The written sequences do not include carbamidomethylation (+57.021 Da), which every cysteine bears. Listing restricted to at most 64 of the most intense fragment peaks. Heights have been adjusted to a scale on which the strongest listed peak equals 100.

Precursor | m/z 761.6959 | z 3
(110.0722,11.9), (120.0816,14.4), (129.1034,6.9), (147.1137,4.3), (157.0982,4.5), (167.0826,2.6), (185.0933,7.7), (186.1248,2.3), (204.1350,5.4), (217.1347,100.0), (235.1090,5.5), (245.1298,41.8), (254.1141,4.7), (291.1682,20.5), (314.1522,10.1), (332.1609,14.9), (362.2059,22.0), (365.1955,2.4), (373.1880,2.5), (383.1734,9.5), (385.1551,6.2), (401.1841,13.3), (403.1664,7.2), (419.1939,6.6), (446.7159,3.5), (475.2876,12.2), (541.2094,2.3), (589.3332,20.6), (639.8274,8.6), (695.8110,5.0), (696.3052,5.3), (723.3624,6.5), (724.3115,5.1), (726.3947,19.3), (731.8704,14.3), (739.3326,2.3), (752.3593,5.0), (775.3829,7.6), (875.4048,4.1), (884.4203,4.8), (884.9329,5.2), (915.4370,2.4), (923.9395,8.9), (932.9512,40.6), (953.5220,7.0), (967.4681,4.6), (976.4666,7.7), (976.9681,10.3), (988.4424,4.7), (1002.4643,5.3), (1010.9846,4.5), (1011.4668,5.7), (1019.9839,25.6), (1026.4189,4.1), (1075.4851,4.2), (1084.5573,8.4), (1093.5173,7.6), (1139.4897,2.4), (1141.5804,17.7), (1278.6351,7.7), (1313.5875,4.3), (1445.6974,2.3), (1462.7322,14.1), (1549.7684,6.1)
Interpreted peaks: 147.1137 (y1 +K), 204.1350 (y2 +G), 291.1682 (y3 +S), 362.2059 (y4 +A), 475.2876 (y5 +L), 589.3332 (y6 +N), 726.3947 (y7 +H), 953.5220 (y9 +NI), 1084.5573 (y10 +M), 1141.5804 (y11 +G), 1278.6351 (y12 +H), 639.8274 (y12++), 1462.7322 (y14 +PS), 731.8704 (y14++), 1549.7684 (y15 +S), 775.3829 (y15++), 884.4203 (y17++ +SM), 932.9512 (y18++ +P), 976.4666 (y19++ +S), 1019.9839 (y20++ +S), 1093.5173 (y21++ +F), 245.1298 (b2 +PF), 332.1609 (b3 +S), 419.1939 (b4 +S), 129.1034 (y1-H2O), 186.1248 (y2-H2O), 1445.6974 (y14-NH3), 723.3624 (y14-NH3++), 875.4048 (y17-H2O++), 923.9395 (y18-H2O++), 967.4681 (y19-H2O++), 1010.9846 (y20-H2O++), 1011.4668 (y20-NH3++), 314.1522 (b3-H2O), 401.1841 (b4-H2O), 988.4424 (b19-NH3++), 217.1347 (a2), 157.0982 (int. SP-CO), 167.0826 (int. SP-H2O), 185.0933 (int. SP), 235.1090 (int. FS), 365.1955 (int. NIH), 403.1664 (int. SPSM), 110.0722 (imm. H), 120.0816 (imm. F), 976.9681 (y19++ iso1)
Candidate sequences:
1. PFSSPSMSPSHGMNIHNLASGK | 0.99
Calculated monoisotopic mass: 2282.0572 Da | Precursor mass error: +3.8 ppm | Cleavages seen: 18 of 21 | Species: Homo sapiens | Measured neutral mass: 2282.066 Da | Order taken from the database: S6-M7, P9-S10, N14-I15

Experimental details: The sample was obtained from Homo sapiens. Proteins were proteolysed with trypsin. Fragmentation used: HCD.